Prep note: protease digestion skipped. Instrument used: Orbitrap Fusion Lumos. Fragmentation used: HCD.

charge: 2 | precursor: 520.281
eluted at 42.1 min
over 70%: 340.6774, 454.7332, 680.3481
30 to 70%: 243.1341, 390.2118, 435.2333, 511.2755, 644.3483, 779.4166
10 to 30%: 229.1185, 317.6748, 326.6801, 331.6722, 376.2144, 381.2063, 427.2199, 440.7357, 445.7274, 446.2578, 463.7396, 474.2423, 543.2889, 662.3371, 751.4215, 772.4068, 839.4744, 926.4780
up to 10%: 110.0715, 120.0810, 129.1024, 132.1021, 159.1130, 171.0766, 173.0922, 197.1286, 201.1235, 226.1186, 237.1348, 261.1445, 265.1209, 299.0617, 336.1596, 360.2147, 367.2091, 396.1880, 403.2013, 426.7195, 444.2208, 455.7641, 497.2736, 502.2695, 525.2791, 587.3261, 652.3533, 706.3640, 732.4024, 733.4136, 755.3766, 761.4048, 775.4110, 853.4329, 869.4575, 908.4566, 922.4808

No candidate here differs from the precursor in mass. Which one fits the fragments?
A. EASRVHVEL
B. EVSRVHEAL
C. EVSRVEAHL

A fits best. Matched b and y fragment ions: 14 for A, 5 for B and 5 for C.

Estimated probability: 99%
Peak labels:
ion	m/z
b6	680.3481
b6(2+)	340.6774
b8(2+)	454.7332
y2-H2O	243.1341
b7	779.4166
b7(2+)	390.2118
precursor-H2O(2+)	511.2755
b6-H2O(2+)	331.6722
b8-H2O(2+)	445.7274
a7	751.4215
VE internal	229.1185
b6-H2O	662.3371
b7-H2O(2+)	381.2063
y7	839.4744
b5	543.2889
a2	173.0922
VE-CO internal	201.1235
b4	444.2208
Imm-H	110.0715
b8	908.4566
y4	497.2736
a6	652.3533
y2	261.1445
y1	132.1021
b7-H2O	761.4048
VH internal	237.1348
b5-H2O	525.2791
y8(2+)	455.7641
y3	360.2147